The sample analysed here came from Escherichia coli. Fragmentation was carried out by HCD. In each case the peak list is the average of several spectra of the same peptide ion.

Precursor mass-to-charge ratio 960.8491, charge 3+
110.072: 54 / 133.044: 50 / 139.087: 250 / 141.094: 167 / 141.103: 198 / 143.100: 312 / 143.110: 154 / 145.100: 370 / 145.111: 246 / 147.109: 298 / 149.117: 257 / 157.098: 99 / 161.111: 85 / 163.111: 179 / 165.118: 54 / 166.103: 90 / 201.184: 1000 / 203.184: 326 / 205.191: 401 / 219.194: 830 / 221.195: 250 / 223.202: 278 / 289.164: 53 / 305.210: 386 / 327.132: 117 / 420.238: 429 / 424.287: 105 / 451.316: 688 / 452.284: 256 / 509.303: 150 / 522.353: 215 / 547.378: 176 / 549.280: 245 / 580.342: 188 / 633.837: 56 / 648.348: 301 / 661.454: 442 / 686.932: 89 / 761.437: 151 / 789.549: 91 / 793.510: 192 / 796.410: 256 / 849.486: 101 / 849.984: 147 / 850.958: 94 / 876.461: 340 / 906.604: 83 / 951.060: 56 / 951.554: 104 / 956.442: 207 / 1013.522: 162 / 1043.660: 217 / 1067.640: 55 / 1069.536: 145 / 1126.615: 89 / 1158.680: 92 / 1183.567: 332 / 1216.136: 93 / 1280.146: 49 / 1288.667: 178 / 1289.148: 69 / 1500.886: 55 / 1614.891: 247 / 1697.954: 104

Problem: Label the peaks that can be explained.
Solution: 451.316 y1; 661.454 y3; 547.378 y4++; 1697.954 y9; 849.486 y9++; 452.284 b1; 509.303 b2; 580.342 b3; 796.410 b5; 956.442 b6; 1069.536 b7; 1183.567 b8; 424.287 a1; 327.132 int. PND; 133.044 imm. C(cam); 305.210 whole tag; 849.984 y9++ isotope

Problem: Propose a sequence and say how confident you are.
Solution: [iTRAQ8plex]-FGATDC[Carbamidomethyl]INPNDYDK[iTRAQ8plex]PIK[iTRAQ8plex], confident, 99%

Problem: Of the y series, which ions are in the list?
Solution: y1, y3, y4 and y9.